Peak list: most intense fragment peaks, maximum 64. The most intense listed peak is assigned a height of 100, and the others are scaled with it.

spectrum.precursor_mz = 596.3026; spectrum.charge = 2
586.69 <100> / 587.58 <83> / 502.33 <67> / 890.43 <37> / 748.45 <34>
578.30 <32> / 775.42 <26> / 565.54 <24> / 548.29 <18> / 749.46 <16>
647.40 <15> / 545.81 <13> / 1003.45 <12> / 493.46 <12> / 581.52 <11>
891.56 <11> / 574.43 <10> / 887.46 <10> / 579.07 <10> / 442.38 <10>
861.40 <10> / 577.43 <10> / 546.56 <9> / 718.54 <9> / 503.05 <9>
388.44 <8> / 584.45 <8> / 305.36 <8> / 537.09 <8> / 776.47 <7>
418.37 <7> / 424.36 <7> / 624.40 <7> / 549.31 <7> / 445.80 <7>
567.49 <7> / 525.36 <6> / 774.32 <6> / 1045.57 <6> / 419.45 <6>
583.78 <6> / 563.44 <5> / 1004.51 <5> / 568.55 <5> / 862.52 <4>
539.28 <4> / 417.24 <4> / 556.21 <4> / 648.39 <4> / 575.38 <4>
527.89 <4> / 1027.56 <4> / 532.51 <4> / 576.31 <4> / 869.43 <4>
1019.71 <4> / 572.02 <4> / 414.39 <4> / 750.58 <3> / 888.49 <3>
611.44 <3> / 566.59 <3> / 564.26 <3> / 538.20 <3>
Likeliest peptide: TSIDGHYLSAK
How sure: 99%
PTMs: none; Theoretical neutral mass: 1190.5932 Da; Intensity explained: 35%; Precursor neutral mass: 1190.591 Da
Peak identities:
- y_3, 305.36
- y_7++, 388.44
- b_4, 417.24
- y_4, 418.37
- y_9-H2O++, 493.46
- y_9++, 502.33
- y_10++, 545.81
- y_5-H2O, 563.44
- y_5, 581.52
- b_6, 611.44
- y_6, 718.54
- b_7, 774.32
- y_7, 775.42
- y_7 M+1, 776.47
- b_8-H2O, 869.43
- b_8, 887.46
- b_8 M+1, 888.49
- y_8, 890.43
- y_8 M+1, 891.56
- y_9, 1003.45
- y_9 M+1, 1004.51
- b_10-H2O, 1027.56
- b_10, 1045.57

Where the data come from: The study's record names Bathymodiolus thermophilus and Bathymodiolus azoricus. The sample: material: gill tissue. Digestion enzyme: trypsin. Expect fragment mass errors of up to 0.5 m/z.